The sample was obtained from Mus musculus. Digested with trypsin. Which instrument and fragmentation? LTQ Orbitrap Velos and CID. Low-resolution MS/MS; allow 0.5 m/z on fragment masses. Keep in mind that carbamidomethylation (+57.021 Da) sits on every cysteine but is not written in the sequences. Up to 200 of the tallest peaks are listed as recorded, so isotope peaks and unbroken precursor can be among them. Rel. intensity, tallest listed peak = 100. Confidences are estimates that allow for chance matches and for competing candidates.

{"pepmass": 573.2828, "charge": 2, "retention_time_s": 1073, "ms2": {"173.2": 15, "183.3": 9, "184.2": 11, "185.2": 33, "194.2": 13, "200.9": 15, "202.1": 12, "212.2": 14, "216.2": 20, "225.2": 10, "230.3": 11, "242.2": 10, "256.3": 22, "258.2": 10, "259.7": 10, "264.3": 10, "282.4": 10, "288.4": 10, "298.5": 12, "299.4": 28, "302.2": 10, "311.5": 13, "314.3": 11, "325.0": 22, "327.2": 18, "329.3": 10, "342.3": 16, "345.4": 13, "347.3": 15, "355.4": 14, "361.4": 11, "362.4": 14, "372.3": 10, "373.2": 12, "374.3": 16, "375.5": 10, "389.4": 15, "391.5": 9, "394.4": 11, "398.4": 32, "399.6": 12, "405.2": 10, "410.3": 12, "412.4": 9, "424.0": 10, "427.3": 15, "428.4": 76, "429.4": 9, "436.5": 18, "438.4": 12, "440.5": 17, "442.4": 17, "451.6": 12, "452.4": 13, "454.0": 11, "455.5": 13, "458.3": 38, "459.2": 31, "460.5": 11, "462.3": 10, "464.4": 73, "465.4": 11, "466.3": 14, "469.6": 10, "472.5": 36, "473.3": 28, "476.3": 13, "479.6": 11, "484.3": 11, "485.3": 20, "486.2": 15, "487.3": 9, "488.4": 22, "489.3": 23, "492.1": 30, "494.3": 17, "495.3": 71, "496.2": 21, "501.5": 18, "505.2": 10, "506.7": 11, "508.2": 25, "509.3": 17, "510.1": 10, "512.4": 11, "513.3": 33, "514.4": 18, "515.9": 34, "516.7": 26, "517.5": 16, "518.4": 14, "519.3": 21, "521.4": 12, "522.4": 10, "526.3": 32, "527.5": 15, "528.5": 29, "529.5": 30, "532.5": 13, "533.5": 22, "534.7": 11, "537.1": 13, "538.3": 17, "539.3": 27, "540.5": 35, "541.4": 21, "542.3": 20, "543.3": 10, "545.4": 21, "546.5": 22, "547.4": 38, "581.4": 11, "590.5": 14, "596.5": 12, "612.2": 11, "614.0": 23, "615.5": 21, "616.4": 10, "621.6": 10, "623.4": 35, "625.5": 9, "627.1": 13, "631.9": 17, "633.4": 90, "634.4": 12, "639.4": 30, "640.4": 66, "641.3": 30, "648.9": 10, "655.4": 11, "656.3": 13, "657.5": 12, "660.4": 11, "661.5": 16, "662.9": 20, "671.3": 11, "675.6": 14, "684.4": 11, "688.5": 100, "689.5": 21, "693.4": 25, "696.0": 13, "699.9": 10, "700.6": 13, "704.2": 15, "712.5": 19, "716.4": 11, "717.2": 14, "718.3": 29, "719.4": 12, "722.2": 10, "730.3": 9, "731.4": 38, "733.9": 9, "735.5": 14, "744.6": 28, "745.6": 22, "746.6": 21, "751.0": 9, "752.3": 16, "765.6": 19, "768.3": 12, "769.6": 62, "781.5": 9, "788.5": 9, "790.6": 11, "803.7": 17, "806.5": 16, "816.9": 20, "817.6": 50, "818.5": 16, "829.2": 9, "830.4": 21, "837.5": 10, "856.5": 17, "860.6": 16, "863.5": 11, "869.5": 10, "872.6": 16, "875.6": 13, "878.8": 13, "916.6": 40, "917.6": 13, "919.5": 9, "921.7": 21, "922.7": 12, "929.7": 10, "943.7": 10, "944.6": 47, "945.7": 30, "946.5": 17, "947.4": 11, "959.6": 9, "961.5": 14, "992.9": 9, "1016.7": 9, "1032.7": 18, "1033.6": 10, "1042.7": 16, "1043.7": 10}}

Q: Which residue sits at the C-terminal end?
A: R = arginine.

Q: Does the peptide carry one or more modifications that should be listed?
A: Yes, this peptide has a heavy SILAC label on R10.

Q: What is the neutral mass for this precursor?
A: 1144.551 Da. Working: subtract the proton mass 1.00728 from the m/z, then multiply by 2.

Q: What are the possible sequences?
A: LSQEMETAAR[+10.0083]
Certainty: 99%

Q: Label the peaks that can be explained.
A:
688.5,y(6)
428.4,y(4)
817.6,y(7)
458.3,b(4)
185.2,y(1)
718.3,b(6)
256.3,y(2)
689.5,y(6) 13C
327.2,y(3)
1032.7,y(9)
818.5,y(7) 13C
173.2,a(2)
961.5,b(9)
719.4,b(6) 13C
1033.6,y(9) 13C
329.3,b(3)
429.4,y(4) 13C